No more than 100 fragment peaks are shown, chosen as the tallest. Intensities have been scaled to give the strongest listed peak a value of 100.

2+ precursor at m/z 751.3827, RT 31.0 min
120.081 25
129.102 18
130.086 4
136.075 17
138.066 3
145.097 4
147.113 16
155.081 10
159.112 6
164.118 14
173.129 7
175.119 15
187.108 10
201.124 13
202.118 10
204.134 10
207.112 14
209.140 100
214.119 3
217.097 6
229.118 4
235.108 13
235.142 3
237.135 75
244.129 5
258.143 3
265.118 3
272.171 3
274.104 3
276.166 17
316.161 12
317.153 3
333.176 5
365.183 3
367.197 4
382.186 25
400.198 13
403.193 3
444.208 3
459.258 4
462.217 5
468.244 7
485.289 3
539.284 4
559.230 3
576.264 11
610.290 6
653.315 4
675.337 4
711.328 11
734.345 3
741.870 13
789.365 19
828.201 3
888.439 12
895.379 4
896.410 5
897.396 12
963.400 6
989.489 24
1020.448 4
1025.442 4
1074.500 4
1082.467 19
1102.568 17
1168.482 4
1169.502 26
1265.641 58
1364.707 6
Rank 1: HVYITVNVNEGEK
Reliability: almost certain, 99%
Modifications: none
Molecular formula: C66H104N18O22
Calculated mass: 1500.7573 Da
Precursor mass error: -4.3 ppm
Intensity explained: 57%
Cleavages seen: 11 of 12
Fragment annotation: 129.10 is y1-18; 130.09 is y1-17; 136.08 is Y immonium; 147.11 is y1; 173.13 is int TV-28; 201.12 is int TV; 209.14 is a2; 214.12 is int VN; 237.14 is b2; 258.14 is y2-18; 333.18 is y3; 382.19 is b3-18; 400.20 is b3; 444.21 is y4-18; 462.22 is y4; 559.23 is y5-17; 576.26 is y5; 675.34 is y6; 789.37 is y7; 888.44 is y8; 989.49 is y9; 1102.57 is y10; 1265.64 is y11; 1364.71 is y12

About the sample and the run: Enzyme: trypsin. Fragment spectra were generated by HCD and measured on Q Exactive Plus.